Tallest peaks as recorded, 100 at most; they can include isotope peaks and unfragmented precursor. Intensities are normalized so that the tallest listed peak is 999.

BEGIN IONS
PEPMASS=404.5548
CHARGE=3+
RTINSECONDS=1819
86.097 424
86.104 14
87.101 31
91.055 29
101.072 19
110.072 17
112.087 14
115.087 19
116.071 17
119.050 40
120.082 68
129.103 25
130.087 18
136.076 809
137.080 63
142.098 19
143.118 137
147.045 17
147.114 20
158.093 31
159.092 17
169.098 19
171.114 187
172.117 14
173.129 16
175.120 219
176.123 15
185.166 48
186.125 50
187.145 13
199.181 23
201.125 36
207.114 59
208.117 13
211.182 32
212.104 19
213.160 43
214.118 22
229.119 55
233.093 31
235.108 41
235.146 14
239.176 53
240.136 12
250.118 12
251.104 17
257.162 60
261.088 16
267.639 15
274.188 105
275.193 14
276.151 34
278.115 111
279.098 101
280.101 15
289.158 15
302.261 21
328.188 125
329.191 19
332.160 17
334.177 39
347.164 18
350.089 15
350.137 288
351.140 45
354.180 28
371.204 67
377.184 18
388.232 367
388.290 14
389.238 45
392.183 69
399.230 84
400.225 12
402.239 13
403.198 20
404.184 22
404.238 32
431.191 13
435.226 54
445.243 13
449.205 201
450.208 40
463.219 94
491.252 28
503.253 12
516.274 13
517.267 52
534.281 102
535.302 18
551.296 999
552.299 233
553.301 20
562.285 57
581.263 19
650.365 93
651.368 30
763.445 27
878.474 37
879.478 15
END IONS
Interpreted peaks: 175.120 -> y1 +R, 274.188 -> y2 +V, 388.232 -> y3 +N, 551.296 -> y4 +Y, 276.151 -> y4 2+, 650.365 -> y5 +V, 763.445 -> y6 +L, 878.474 -> y7 +D, 171.114 -> b2 +VA, 334.177 -> b3 +Y, 449.205 -> b4 +D, 562.285 -> b5 +L, 158.093 -> y1-NH3, 257.162 -> y2-NH3, 371.204 -> y3-NH3, 267.639 -> y4-NH3 2+, 431.191 -> b4-H2O, 143.118 -> a2, 185.166 -> LV-CO internal, 186.125 -> NV-CO internal, 201.125 -> DL-CO internal, 207.114 -> AY-CO internal, 213.160 -> LV internal, 214.118 -> NV internal, 229.119 -> DL internal, 235.108 -> AY internal, 250.118 -> YN-CO internal, 251.104 -> YD-CO internal, 278.115 -> YN internal, 279.098 -> YD internal, 328.188 -> DLV internal, 350.137 -> AYD internal, 377.184 -> VYN internal, 392.183 -> YDL internal, 463.219 -> AYDL internal, 491.252 -> YDLV internal, 86.097 -> L/I immonium, 112.087 -> R-NH3 immonium, 136.076 -> Y immonium, 87.101 -> L/I immonium isotope, 137.080 -> Y immonium isotope, 172.117 -> b2 isotope, 176.123 -> y1 isotope, 208.117 -> AY-CO internal isotope, 275.193 -> y2 isotope, 280.101 -> YD internal isotope, 329.191 -> DLV internal isotope, 351.140 -> AYD internal isotope, 389.238 -> y3 isotope, 450.208 -> b4 isotope, 552.299 -> y4 isotope, 553.301 -> y4 2nd isotope, 651.368 -> y5 isotope, 879.478 -> y7 isotope
Hits: {"VAYDLVYNVR": 0.99}
Precursor error: +6.5 ppm
Explained intensity: 83%
Protein: Fc gamma binding protein (FCGBP, A0A3Q2I7S8)
Taxon: Equus caballus
Observed mass: 1210.643 Da
Residues the ladder does not order: V1-A2

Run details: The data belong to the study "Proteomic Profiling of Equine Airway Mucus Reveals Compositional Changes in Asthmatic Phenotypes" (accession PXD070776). Sampled organism(s): Equus caballus. The sample: material: airway mucus from bronchoalveolar lavage fluid; extract: Alcian Blue precipitated mucus pellet, FASP tryptic digest. Enzyme: trypsin. The spectra come from Q Exactive HF, and fragmentation was by HCD.